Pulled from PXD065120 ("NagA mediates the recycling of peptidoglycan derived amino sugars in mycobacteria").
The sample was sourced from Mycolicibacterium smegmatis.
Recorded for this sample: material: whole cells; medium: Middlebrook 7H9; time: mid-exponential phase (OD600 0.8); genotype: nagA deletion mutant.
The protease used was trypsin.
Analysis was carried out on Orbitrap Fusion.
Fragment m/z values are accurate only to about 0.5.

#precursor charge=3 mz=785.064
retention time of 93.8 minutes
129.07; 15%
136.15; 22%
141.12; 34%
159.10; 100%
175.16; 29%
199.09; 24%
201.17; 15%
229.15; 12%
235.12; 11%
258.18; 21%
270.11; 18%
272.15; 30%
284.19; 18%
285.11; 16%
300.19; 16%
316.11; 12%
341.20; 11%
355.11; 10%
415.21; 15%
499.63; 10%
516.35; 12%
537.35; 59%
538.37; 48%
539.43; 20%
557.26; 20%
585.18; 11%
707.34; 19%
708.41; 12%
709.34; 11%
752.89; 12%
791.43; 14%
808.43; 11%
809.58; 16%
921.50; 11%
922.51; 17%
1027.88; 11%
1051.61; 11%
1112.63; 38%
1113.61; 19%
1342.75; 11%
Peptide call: LWDASVTFASYPHFWELKR [60%]
Measured neutral mass: 2352.170 Da
Peaks accounted for:
* 175.16 = y1
* 1112.63 = y8
* 1027.88 = y17²⁺
* 300.19 = b2
* 415.21 = b3
* 272.15 = a2
* 136.15 = immonium Y
* 159.10 = immonium W
* 1113.61 = y8 iso1